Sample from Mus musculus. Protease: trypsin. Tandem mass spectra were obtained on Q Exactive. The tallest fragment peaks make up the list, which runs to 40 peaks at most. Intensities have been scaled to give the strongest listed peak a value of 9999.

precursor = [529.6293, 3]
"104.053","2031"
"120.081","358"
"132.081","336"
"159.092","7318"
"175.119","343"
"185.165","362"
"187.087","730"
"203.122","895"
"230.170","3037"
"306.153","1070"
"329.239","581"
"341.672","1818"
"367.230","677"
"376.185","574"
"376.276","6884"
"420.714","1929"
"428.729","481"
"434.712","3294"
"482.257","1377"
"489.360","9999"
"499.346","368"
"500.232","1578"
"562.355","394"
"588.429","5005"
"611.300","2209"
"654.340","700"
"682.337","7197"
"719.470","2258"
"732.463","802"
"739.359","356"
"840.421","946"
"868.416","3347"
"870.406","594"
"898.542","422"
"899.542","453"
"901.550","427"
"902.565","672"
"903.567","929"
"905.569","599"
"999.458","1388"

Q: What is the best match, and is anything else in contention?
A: [TMT6plex]-HDEAWMVLK[TMT6plex]
Certainty: firm

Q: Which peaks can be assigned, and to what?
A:
* 104.053 = imm M
* 159.092 = imm W
* 230.170 = intact tag
* 306.153 = b3++
* 341.672 = b4++
* 367.230 = b1
* 376.276 = y1
* 434.712 = b5++
* 482.257 = b2
* 489.360 = y2
* 500.232 = b6++
* 588.429 = y3
* 611.300 = b3
* 654.340 = a4
* 682.337 = b4
* 719.470 = y4
* 840.421 = a5
* 868.416 = b5
* 999.458 = b6

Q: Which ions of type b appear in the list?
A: b1, b2, b3, b4, b5 and b6.

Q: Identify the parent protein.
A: Synaptic vesicle glycoprotein 2A (Sv2a, Q9JIS5), residues 367 to 375.

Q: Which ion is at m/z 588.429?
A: You are looking at y3 at m/z 588.429, which corresponds to the last 3 residues (VLK), charge 1+.